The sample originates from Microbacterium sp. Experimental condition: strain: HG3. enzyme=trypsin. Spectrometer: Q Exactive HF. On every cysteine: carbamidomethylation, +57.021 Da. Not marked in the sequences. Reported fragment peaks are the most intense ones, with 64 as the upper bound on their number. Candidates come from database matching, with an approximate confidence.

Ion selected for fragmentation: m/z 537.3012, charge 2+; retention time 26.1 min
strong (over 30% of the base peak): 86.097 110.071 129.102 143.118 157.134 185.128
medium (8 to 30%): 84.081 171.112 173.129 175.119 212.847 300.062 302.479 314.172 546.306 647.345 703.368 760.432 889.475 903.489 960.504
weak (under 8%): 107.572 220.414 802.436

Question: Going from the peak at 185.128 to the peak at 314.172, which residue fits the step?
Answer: Difference 129.044, in line with glutamate (E) (residue mass 129.043).

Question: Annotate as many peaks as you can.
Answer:
- 175.119: y1+
- 546.306: y6+
- 647.345: y7+
- 760.432: y8+
- 889.475: y9+
- 960.504: y10+
- 185.128: b2+
- 314.172: b3+
- 157.134: a2+
- 86.097: L/I immonium

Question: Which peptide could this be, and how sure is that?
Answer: IAELTSAAAAR (98%)

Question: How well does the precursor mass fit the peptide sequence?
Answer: Error +0.2 ppm vs. calculated m/z 537.3011.

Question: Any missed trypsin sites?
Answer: No missed sites.